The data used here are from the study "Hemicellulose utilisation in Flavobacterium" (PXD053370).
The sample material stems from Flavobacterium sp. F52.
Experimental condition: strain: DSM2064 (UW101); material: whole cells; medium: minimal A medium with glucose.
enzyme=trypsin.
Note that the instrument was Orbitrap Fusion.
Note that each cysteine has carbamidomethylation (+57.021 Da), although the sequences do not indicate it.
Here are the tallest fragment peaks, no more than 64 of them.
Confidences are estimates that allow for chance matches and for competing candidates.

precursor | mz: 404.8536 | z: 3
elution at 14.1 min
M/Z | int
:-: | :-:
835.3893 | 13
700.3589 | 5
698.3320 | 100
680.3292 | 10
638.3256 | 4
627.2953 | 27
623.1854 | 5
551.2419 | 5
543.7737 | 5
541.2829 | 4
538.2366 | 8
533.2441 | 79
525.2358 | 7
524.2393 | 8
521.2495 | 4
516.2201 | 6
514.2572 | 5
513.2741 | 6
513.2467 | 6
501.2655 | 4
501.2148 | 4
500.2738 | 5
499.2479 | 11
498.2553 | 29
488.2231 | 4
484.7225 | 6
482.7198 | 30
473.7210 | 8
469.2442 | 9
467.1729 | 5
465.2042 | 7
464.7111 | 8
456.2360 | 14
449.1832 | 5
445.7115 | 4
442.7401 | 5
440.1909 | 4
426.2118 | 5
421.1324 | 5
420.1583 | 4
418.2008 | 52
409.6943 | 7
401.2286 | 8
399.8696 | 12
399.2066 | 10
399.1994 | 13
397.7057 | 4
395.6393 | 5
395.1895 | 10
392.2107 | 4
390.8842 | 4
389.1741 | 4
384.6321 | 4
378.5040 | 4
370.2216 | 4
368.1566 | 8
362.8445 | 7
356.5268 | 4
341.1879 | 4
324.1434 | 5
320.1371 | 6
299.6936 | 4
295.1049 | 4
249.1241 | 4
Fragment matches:
249.1241 → b2
324.1434 → int. WH
368.1566 → int. TEH
418.2008 → y6++
473.7210 → y7-H2O++
482.7198 → y7++
498.2553 → y3
524.2393 → y8-H2O++
533.2441 → y8++
627.2953 → y4
680.3292 → y5-H2O
698.3320 → y5
835.3893 → y6
Best candidate: FTEHAEWHR
Match probability: 99%
PTMs: none
Formula: C55H73N17O15
Theoretical neutral mass: 1211.5472 Da
Precursor error: -6.8 ppm
Share of listed intensity explained: 55%
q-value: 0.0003
Observed mass: 1211.539 Da
Residues the ladder does not order: W7-R9